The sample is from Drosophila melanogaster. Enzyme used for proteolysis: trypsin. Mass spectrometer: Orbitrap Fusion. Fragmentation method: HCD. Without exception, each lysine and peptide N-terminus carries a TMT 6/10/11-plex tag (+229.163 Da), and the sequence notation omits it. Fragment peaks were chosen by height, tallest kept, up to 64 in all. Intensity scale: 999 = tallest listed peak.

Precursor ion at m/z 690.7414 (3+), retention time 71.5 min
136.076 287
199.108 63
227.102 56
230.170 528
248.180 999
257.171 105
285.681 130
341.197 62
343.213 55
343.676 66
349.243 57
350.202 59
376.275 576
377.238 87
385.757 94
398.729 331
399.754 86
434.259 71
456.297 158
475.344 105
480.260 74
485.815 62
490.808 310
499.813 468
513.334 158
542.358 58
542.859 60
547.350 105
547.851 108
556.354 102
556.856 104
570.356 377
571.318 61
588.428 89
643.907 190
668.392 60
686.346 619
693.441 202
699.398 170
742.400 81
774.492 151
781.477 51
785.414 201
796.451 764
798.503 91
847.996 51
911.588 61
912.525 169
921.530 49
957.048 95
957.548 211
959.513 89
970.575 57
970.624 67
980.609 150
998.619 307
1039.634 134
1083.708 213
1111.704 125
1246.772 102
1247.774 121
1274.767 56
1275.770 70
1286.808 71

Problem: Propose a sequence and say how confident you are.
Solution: RVEAILSIYPEGHK
Match probability: 99%

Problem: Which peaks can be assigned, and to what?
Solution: 136.076 immonium Y, 199.108 int(PE-CO), 227.102 int(PE), 230.170 intact tag, 257.171 y2(2+), 285.681 y3(2+), 341.197 y4-H2O(2+), 343.213 b4(2+), 350.202 y4(2+), 376.275 y1, 398.729 y5(2+), 399.754 b5(2+), 456.297 b6(2+), 480.260 y6(2+), 490.808 b7-H2O(2+), 499.813 b7(2+), 513.334 y2, 547.350 b8-H2O(2+), 547.851 b8-H2O(2+) isotope, 556.354 b8(2+), 556.856 b8(2+) isotope, 570.356 y3, 571.318 y8-H2O(2+), 668.392 b4-NH3, 699.398 y4, 781.477 b5-NH3, 796.451 y5, 798.503 b5, 911.588 b6, 959.513 y6, 970.624 a7, 980.609 b7-H2O, 998.619 b7, 1083.708 a8, 1111.704 b8, 1246.772 a9, 1247.774 a9 isotope, 1274.767 b9, 1275.770 b9 isotope

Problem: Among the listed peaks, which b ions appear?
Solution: b4, b5, b6, b7, b8 and b9.